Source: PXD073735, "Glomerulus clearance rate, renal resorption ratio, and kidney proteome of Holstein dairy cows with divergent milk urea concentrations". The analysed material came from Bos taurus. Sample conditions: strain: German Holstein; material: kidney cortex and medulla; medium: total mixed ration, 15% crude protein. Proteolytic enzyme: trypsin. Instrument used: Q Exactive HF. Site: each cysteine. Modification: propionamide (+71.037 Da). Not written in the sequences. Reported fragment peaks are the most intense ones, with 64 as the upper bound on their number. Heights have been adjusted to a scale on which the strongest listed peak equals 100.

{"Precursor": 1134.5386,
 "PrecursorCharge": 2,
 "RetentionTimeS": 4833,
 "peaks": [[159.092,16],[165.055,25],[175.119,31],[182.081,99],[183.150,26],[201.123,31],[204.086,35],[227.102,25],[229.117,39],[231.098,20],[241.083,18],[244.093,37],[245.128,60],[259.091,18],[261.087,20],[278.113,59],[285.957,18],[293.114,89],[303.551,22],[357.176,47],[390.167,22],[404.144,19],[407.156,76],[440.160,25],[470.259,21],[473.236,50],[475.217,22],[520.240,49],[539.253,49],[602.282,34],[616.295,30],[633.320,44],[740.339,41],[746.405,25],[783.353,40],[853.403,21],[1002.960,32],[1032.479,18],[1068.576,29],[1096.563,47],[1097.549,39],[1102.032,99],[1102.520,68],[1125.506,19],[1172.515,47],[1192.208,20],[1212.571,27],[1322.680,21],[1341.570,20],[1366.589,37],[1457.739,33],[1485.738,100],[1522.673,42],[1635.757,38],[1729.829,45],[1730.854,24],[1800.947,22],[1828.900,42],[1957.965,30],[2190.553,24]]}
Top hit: YNELLLGVGHPEYPFVEEY, 90%
Modified residues: none; Chemical formula: C108H150N22O32; Theoretical neutral mass: 2267.0787 Da; Precursor error: -7.1 ppm; Share of listed intensity explained: 68%; Neutral mass: 2267.063 Da; Stretches of unproven order: Y1-N2, G7-V8, G9-H10, P11-E12, P14-F15
Fragment matches: 182.081 -> y1+, 201.123 -> int VE-CO, 227.102 -> int PE, 229.117 -> int VE, 231.098 -> int EE-CO, 241.083 -> int EE-H2O, 244.093 -> int NE, 245.128 -> int PF, 259.091 -> int EE, 261.087 -> b2-NH3+, 278.113 -> b2+, 293.114 -> y2-H2O+, 357.176 -> int NEL, 390.167 -> int PEY, 407.156 -> b3+, 440.160 -> y3+, 470.259 -> int NELL, 473.236 -> int PFVE, 520.240 -> b4+, 602.282 -> int PFVEE, 616.295 -> b5-NH3+, 633.320 -> b5+, 746.405 -> b6+, 783.353 -> y6+, 1068.576 -> a10+, 1096.563 -> b10+, 1172.515 -> y9+, 1322.680 -> b12+, 1366.589 -> y11+, 1457.739 -> a13+, 1485.738 -> b13+, 1522.673 -> y13+, 1635.757 -> y14+, 1729.829 -> b15+, 1730.854 -> y15-H2O+, 1828.900 -> b16+, 1957.965 -> b17+